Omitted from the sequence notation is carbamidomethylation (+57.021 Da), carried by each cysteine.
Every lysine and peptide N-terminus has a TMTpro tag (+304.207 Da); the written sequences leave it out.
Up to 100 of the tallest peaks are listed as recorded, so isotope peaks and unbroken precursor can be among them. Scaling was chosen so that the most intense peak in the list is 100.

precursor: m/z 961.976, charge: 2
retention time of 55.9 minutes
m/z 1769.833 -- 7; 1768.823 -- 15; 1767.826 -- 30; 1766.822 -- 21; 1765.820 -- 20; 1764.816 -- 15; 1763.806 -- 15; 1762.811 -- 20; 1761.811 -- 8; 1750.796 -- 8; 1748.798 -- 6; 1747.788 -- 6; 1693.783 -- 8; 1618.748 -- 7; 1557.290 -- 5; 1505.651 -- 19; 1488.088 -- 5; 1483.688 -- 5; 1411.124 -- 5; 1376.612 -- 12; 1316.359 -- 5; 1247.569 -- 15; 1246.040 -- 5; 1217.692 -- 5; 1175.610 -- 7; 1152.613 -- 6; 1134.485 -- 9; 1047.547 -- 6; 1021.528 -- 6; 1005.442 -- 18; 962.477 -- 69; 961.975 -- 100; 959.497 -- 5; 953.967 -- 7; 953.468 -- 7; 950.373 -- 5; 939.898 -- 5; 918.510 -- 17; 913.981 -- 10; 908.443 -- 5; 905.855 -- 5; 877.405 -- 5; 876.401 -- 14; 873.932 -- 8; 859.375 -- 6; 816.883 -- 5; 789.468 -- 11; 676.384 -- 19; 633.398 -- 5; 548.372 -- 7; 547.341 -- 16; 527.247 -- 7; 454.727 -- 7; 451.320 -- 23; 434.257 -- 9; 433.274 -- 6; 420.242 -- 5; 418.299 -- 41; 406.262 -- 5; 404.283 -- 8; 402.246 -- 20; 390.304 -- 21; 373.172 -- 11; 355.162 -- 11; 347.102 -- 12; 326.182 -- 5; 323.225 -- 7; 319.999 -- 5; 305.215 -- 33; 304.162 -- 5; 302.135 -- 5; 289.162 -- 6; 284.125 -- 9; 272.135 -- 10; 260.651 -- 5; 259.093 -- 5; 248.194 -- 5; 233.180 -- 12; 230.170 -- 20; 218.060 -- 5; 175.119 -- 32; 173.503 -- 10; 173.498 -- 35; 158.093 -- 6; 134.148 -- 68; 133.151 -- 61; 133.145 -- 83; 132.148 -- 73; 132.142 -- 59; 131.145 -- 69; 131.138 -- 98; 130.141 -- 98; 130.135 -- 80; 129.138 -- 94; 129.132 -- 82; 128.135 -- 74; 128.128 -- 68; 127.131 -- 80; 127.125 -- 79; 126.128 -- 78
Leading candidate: IEELEEQCGEINR (99%)
Elemental formula: C73[13C]7H132N20[15N]2O30S
Theoretical neutral mass: 1921.9376 Da
Explained intensity: 77%
Protein match: Homer protein homolog 2 (Homer2, O88801)
Location: 229-241
Neutral mass: 1921.937 Da
Stretches of unproven order: C8-E10
Annotation: 126.128 = tag reporter | 127.125 = tag reporter | 127.131 = tag reporter | 128.128 = tag reporter | 128.135 = tag reporter | 129.132 = tag reporter | 129.138 = tag reporter | 130.135 = tag reporter | 130.141 = tag reporter | 131.138 = tag reporter | 131.145 = tag reporter | 132.142 = tag reporter | 132.148 = tag reporter | 133.145 = tag reporter | 133.151 = tag reporter | 134.148 = tag reporter | 158.093 = y1-NH3 | 175.119 = y1 | 272.135 = y2-NH3 | 289.162 = y2 | 305.215 = cleaved tag | 347.102 = int. CGE | 390.304 = a1 | 402.246 = y3 | 418.299 = b1 | 547.341 = b2 | 676.384 = b3 | 789.468 = b4 | 859.375 = y7-NH3 | 876.401 = y7 | 877.405 = y7 M+1 | 918.510 = b5 | 953.468 = p-NH3(2+) | 953.967 = p-NH3(2+) M+1 | 961.975 = p(2+) | 962.477 = p(2+) M+1 | 1005.442 = y8 | 1047.547 = b6 | 1134.485 = y9 | 1175.610 = b7 | 1247.569 = y10 | 1376.612 = y11 | 1505.651 = y12

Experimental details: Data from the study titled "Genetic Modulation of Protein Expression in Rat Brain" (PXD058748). Sample organism: Rattus norvegicus. Digestion of the proteins employed trypsin. Acquisition details: instrument Orbitrap Fusion, fragmentation HCD.